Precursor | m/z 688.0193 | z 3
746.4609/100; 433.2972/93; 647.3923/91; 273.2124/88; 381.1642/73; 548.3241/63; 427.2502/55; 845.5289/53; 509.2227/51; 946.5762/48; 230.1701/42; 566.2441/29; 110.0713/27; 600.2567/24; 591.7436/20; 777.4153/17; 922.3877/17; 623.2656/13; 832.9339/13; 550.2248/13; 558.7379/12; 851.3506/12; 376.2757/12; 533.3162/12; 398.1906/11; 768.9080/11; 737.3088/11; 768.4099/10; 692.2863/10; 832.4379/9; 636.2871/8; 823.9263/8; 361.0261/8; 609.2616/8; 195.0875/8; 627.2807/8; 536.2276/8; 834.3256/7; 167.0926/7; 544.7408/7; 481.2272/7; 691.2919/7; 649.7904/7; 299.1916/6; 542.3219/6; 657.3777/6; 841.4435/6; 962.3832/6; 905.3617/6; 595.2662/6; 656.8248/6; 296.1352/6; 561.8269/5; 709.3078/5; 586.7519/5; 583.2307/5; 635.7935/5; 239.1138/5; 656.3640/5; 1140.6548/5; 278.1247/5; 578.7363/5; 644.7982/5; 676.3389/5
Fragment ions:
376.28 → y1
433.30 → y2
548.32 → y3
647.39 → y4
746.46 → y5
845.53 → y6
946.58 → y7
542.32 → y8^2
1140.65 → y9
777.42 → y14^2
841.44 → y15^2
381.16 → b1
509.22 → b2
566.24 → b3
623.27 → b4
737.31 → b5
851.35 → b6
922.39 → b7
558.74 → b9^2
609.26 → b10^2
533.32 → y8-18^2
561.83 → y9-18^2
768.41 → y14-18^2
768.91 → y14-17^2
832.44 → y15-18^2
832.93 → y15-17^2
834.33 → b6-17
905.36 → b7-17
962.38 → b8-17
550.22 → b9-17^2
600.26 → b10-18^2
649.79 → b11-18^2
481.23 → a2
595.27 → a4
167.09 → int(GH-28)
195.09 → int(GH)
239.11 → int(HT)
278.12 → int(GHT-18)
296.14 → int(GHT)
110.07 → imm. H
230.17 → whole tag
Ranking: {"[TMT6plex]-C[Trioxidation]QGGNNAGHTVVVDGK[TMT6plex]": "good"}
Monoisotopic mass: 2061.0315 Da; Share of listed intensity explained: 76%; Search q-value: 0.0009; Taxon: Mus musculus; Observed mass: 2061.036 Da

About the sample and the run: The material is from Mus musculus. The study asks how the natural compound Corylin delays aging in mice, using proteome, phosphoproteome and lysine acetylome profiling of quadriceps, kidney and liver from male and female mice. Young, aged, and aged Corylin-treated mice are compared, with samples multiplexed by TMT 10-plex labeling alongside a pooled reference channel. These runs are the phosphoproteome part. The protein sample was treated with trypsin for digestion. Analysis was carried out on Orbitrap Fusion Lumos.